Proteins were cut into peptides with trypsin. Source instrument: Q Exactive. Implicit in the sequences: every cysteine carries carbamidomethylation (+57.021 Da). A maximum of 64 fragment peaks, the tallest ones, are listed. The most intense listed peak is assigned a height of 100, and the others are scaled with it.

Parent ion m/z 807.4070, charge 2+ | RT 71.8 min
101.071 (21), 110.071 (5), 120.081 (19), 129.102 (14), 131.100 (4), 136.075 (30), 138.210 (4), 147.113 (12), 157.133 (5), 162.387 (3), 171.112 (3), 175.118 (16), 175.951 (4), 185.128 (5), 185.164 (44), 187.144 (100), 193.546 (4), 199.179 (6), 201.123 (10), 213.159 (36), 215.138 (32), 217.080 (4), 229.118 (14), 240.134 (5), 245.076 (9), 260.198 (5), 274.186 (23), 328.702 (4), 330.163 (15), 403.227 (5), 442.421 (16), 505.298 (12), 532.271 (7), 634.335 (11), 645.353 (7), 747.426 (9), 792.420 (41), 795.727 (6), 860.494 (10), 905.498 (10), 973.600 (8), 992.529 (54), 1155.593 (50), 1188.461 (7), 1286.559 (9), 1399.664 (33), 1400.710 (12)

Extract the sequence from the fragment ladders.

At charge 2+, a precursor m/z of 807.4070 gives a neutral mass of 1612.799 Da.

y series, C-terminal residue first, counted from water plus a proton (19.018):
y1 175.118: +156.100 = R
y2 274.186: +99.068 = V
y3 403.227: +129.041 = E
y4 532.271: +129.044 = E
y5 645.353: +113.082 = L/I
y6 792.420: +147.067 = F
y7 905.498: +113.078 = L/I
y8 992.529: +87.031 = S
y9 1155.593: +163.064 = Y
y11 1399.664: +244.071 = possibly D + E, or M(+15.99) + P
Final y -> MH+: 214.14 = possibly L/I + T

For the b series, read from the N-terminus and start from a proton (1.007):
b2 215.138: +214.131 = possibly L/I + T
b3 330.163: +115.025 = D

Between the cleavages of b 330.163 and y 1155.593, by the precursor mass: 129.06 = E

So far the sequence reads (214.131 Da)DEYSLFLEEVR, with masses in place of the unread parts. I and L are not distinguished.

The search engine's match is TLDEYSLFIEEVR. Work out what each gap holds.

The gap of 214.131 is TL, calculated 214.132.
Peptide mass: 1612.798 Da (calculated).

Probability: 0.99
Peak identities: 120.081 [imm F], 136.075 [imm Y], 175.118 [y1], 187.144 [a2], 201.123 [int SL], 215.138 [b2], 217.080 [int DE-CO], 229.118 [int LD], 245.076 [int DE], 274.186 [y2], 330.163 [b3], 403.227 [y3], 532.271 [y4], 645.353 [y5], 792.420 [y6], 905.498 [y7], 992.529 [y8], 1155.593 [y9], 1399.664 [y11]